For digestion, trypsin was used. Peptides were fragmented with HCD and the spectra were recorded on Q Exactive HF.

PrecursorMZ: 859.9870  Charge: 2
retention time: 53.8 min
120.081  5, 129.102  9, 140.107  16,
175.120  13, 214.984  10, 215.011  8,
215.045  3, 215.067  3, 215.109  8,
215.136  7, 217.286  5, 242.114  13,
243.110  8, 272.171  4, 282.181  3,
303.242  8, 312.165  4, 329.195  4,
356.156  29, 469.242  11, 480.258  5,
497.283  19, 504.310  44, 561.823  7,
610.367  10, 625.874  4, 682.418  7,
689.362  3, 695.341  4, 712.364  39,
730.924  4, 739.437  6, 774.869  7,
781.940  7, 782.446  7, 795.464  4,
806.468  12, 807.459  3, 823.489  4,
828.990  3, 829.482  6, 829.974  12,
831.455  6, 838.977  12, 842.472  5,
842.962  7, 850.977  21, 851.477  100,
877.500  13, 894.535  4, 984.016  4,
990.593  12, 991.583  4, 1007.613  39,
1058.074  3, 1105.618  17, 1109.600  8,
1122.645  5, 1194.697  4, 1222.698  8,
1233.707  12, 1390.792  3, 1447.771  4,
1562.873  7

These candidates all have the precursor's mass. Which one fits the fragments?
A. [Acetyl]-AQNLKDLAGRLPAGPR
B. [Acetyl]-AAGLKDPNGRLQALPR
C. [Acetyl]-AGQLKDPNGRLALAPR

[Acetyl]-AQNLKDLAGRLPAGPR, listed as A. Number of matched b and y ions: 21 for A, 4 for B and 2 for C.

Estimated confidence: very strong, 99%
Peak identities: 175.120 = y1+ | 272.171 = y2+ | 329.195 = y3+ | 497.283 = y5+ | 610.367 = y6+ | 823.489 = y8+ | 894.535 = y9+ | 1007.613 = y10+ | 504.310 = y10++ | 1122.645 = y11+ | 561.823 = y11++ | 625.874 = y12++ | 682.418 = y13++ | 739.437 = y14++ | 242.114 = b2+ | 356.156 = b3+ | 469.242 = b4+ | 712.364 = b6+ | 1109.600 = b10+ | 1222.698 = b11+ | 1390.792 = b13+ | 312.165 = y3-NH3+ | 480.258 = y5-NH3+ | 806.468 = y8-NH3+ | 877.500 = y9-NH3+ | 990.593 = y10-NH3+ | 1105.618 = y11-NH3+ | 1233.707 = y12-NH3+ | 730.924 = y14-NH3++ | 695.341 = b6-NH3+ | 1194.697 = a11+ | 850.977 = parent-H2O++ | 851.477 = parent-NH3++ | 243.110 = QN internal | 282.181 = LPA internal